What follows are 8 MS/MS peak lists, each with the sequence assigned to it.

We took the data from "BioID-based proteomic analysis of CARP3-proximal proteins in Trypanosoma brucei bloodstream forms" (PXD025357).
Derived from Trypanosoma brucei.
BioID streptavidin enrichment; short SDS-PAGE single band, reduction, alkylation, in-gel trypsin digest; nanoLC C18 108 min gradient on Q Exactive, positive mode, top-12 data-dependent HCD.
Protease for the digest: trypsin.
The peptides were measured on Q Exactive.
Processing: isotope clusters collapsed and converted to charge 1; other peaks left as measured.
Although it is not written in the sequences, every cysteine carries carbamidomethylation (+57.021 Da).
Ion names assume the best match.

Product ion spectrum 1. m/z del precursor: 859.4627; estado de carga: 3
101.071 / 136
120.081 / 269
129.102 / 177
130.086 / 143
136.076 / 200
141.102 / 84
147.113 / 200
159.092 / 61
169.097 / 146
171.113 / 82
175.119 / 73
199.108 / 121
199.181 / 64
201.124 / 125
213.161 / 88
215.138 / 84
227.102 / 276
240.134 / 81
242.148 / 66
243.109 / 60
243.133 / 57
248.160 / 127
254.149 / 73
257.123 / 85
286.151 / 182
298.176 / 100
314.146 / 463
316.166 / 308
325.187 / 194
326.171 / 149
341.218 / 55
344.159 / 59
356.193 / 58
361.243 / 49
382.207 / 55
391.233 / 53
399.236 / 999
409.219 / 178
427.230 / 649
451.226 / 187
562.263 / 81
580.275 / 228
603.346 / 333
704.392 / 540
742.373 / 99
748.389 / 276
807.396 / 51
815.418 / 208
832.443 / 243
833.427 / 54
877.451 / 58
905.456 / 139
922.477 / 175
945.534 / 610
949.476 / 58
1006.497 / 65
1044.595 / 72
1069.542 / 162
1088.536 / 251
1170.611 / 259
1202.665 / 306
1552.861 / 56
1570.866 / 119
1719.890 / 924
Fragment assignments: 101.07 a2 | 120.08 imm F | 129.10 y1-18 | 130.09 y1-17 | 136.08 imm Y | 141.10 int. PA-28 | 147.11 y1 | 169.10 int. PA | 171.11 int. GI | 199.11 int. TP | 201.12 int. TV | 213.16 int. VL | 215.14 int. IT | 242.15 int. LQ | 243.11 int. GGQ | 248.16 y2 | 257.12 b4 | 286.15 a5 | 314.15 b5 | 316.17 int. PAF | 341.22 int. VLQ | 356.19 int. GGQI | 361.24 y3 | 399.24 a6 | 409.22 b6-18 | 427.23 b6 | 580.28 int. PAFYT | 603.35 y6 | 704.39 y7 | 815.42 y8-17 | 832.44 y8 | 877.45 a10 | 905.46 b10 | 945.53 y9 | 1006.50 b11 | 1044.60 y10 | 1202.67 y12 | 1552.86 y16-18 | 1570.87 y16
Hits:
#1 AGGAGIPAFYTPTAVGTVLQTGGQITK (confident, 99%)

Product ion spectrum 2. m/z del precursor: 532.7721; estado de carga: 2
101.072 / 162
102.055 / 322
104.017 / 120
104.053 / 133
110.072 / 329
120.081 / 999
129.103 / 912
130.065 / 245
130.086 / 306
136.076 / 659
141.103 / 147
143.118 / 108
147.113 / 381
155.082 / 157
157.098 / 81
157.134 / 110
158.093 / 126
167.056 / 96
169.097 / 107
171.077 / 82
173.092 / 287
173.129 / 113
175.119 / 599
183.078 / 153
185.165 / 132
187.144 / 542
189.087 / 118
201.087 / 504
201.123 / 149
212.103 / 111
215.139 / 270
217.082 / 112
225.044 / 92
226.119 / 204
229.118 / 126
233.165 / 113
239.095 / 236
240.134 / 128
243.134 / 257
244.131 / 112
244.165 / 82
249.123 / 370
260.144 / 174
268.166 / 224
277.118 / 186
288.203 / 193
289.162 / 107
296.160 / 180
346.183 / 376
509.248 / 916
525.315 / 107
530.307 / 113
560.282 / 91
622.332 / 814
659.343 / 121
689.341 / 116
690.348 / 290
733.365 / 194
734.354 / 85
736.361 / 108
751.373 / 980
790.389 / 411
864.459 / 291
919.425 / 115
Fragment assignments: 102.06 a1 | 136.08 imm Y | 158.09 y1-17 | 173.09 a2 | 175.12 y1 | 183.08 b2-18 | 201.09 b2 | 289.16 y2 | 296.16 b3-18 | 346.18 y3 | 509.25 y4 | 622.33 y5 | 733.37 y6-18 | 734.35 y6-17 | 751.37 y6 | 864.46 y7
Hits:
#1 EAIELYGNR (confident, 99%)

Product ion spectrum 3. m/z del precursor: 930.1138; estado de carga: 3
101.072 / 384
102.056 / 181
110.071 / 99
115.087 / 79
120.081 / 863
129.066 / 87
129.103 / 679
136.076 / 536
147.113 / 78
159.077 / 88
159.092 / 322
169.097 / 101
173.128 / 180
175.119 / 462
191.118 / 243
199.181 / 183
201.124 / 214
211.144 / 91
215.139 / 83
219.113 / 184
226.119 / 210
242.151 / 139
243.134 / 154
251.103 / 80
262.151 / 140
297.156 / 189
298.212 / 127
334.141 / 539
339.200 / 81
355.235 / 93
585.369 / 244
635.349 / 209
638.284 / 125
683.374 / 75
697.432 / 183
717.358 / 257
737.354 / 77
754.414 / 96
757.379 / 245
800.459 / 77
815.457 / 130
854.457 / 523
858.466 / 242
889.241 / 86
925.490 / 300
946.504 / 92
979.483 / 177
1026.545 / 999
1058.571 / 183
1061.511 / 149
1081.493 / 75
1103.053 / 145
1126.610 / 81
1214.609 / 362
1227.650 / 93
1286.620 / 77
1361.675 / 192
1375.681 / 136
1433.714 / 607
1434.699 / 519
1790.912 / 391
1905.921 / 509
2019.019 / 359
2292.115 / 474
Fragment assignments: 101.07 imm Q | 102.06 imm E | 120.08 imm F | 129.07 int. AG | 136.08 imm Y | 159.08 int. GT | 159.09 imm W | 173.13 int. TV-28 | 175.12 y1 | 191.12 a2 | 201.12 int. TV | 211.14 int. PL | 215.14 int. LT | 219.11 b2 | 226.12 int. PQ | 251.10 int. YS | 334.14 b3 | 585.37 y5 | 717.36 y12^2 | 815.46 y7 | 946.50 y8 | 1061.51 y9 | 1103.05 y19^2 | 1433.71 y12 | 1790.91 y16 | 1905.92 y17 | 2019.02 y18 | 2292.12 y20
Hits:
#1 FADYSWLDAGTKPQFDMETPLTVR (confident, 99%)

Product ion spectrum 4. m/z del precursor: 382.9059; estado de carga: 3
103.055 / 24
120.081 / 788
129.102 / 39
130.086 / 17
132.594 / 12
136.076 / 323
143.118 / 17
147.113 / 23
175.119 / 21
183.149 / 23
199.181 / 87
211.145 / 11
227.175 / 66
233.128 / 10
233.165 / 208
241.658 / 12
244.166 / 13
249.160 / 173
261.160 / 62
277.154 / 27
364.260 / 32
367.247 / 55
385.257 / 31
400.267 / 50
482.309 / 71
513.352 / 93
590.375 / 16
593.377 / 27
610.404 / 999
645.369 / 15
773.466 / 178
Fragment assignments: 120.08 imm F | 129.10 y1-18 | 130.09 y1-17 | 136.08 imm Y | 147.11 y1 | 183.15 int. PI-28 | 199.18 int. LL-28 | 211.15 int. PI | 227.18 int. LL | 233.17 a2 | 244.17 y2 | 249.16 int. LY-28 | 261.16 b2 | 277.15 int. LY | 367.25 int. PIR | 400.27 y3 | 513.35 y4 | 593.38 y5-17 | 610.40 y5 | 773.47 y6
Hits:
#1 FLLYPIRPK (confident, 99%)

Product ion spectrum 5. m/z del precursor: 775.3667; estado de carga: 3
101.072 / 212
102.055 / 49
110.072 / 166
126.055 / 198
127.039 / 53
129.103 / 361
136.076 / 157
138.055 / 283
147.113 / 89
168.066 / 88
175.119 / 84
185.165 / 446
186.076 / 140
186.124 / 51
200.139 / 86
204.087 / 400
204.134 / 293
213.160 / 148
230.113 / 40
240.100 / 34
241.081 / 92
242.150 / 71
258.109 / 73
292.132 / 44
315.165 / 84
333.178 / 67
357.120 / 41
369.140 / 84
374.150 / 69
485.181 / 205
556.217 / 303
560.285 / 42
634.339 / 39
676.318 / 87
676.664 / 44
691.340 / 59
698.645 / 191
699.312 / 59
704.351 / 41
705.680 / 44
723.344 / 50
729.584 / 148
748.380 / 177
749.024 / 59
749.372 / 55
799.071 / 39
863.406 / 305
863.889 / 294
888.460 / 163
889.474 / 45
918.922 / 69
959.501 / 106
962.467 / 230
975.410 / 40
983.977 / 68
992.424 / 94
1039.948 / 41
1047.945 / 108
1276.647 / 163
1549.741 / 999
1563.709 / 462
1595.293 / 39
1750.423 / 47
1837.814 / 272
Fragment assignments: 101.07 imm Q | 102.06 imm E | 129.10 y1-18 | 136.08 imm Y | 147.11 y1 | 185.17 a2 | 186.12 y2-18 | 204.13 y2 | 213.16 b2 | 315.17 y3-18 | 333.18 y3 | 634.34 y6 | 748.38 y8 | 863.41 y9 | 863.89 y17^2 | 918.92 y18-18^2 | 962.47 y10 | 992.42 y19^2 | 1047.95 y20-17^2 | 1276.65 y13 | 1563.71 y16 | 1837.81 y18-17
Hits:
#1 VLQEQYGDDEGKVDGGTSIEGK (confident, 99%)

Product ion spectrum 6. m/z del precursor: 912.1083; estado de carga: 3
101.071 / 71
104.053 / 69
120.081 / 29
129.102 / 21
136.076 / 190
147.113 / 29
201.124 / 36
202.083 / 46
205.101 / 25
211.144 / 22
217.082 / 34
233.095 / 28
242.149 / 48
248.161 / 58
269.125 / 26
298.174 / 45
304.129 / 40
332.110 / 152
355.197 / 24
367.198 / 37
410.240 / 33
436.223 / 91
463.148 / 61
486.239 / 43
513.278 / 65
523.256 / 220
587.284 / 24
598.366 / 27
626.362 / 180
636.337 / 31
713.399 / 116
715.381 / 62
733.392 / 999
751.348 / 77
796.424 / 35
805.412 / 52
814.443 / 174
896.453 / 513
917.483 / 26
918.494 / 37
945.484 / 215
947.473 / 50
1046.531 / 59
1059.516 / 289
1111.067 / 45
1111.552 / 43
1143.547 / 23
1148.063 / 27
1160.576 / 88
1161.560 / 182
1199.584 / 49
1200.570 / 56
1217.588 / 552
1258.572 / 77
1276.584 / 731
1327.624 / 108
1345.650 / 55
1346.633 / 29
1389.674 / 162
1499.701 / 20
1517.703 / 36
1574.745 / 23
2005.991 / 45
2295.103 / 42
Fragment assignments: 101.07 imm Q | 104.05 imm M | 120.08 b2-17^2 | 129.10 y1-18 | 136.08 imm Y | 147.11 y1 | 201.12 int. LS | 205.10 int. TM-28 | 211.14 int. PL | 217.08 int. TD | 233.10 int. TM | 242.15 int. QL | 248.16 y2 | 298.17 int. PLS | 332.11 int. TDD | 355.20 int. PLSG | 367.20 y7^2 | 436.22 y4 | 463.15 int. MTDD | 486.24 int. PLSGM | 513.28 b4 | 523.26 y5 | 587.28 int. PLSGMT | 598.37 a5 | 626.36 b5 | 636.34 y6 | 713.40 b6 | 715.38 y7-18 | 733.39 y7 | 796.42 b7-18 | 814.44 b7 | 896.45 y8 | 917.48 a8 | 945.48 b8 | 1046.53 b9 | 1059.52 y9 | 1143.55 b10-18 | 1160.58 y10 | 1161.56 b10 | 1199.58 y11-18 | 1200.57 y11-17 | 1217.59 y11 | 1258.57 b11-18 | 1276.58 b11 | 1327.62 y12-18 | 1345.65 y12 | 1389.67 b12 | 1574.75 b14
Hits:
#1 VREQLSTMTDDLQGTYYPLSGMTK (confident, 99%)

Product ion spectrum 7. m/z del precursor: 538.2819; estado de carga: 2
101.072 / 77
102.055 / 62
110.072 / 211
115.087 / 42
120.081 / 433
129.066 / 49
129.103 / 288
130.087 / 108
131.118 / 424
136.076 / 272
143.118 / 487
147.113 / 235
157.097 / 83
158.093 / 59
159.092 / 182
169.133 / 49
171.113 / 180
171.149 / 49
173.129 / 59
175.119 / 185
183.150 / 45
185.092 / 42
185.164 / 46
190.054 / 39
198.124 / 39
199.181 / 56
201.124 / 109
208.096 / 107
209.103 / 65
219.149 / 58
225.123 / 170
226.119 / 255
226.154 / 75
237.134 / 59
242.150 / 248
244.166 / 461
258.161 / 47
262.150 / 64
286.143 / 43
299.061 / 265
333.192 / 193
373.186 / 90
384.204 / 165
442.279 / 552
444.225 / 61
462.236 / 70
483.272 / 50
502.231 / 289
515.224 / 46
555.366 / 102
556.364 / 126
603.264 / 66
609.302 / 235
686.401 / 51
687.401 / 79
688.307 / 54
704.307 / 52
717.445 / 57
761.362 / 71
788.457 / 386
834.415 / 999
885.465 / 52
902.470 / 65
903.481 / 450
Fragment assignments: 101.07 imm Q | 102.06 imm E | 120.08 imm F | 129.10 y1-18 | 130.09 y1-17 | 147.11 y1 | 159.09 imm W | 225.12 b2-17 | 242.15 b2 | 333.19 y2 | 373.19 int. PQF | 444.23 y3-18 | 462.24 y3 | 502.23 int. PQFE | 609.30 y4 | 688.31 int. PQFEW | 834.42 y6
Hits:
#1 LQPQFEWK (confident, 99%)

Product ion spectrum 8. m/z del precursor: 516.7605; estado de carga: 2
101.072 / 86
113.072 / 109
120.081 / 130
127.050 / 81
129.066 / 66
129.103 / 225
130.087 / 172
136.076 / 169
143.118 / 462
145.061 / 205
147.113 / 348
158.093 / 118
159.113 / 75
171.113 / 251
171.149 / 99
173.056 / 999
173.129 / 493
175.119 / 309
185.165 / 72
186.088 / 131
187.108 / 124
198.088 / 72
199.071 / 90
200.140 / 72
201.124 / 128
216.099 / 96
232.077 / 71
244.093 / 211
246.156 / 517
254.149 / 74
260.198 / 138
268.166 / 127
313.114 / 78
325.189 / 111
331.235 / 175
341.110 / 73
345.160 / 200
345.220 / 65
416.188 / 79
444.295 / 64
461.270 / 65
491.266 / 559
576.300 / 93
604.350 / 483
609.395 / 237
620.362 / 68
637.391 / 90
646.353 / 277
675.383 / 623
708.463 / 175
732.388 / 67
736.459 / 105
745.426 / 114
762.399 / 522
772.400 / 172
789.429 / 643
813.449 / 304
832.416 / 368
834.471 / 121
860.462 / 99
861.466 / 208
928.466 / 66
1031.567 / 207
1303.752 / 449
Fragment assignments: 129.10 y1-18 | 130.09 y1-17 | 145.06 a2 | 147.11 y1 | 173.06 b2 | 216.10 a3 | 244.09 b3 | 260.20 y2 | 331.24 y3 | 341.11 b4-17 | 345.16 int. ALC | 491.27 y4 | 604.35 y5 | 675.38 y6 | 772.40 y7-17 | 789.43 y7 | 860.46 y8
Hits:
#1 DGANALCALK (confident, 99%)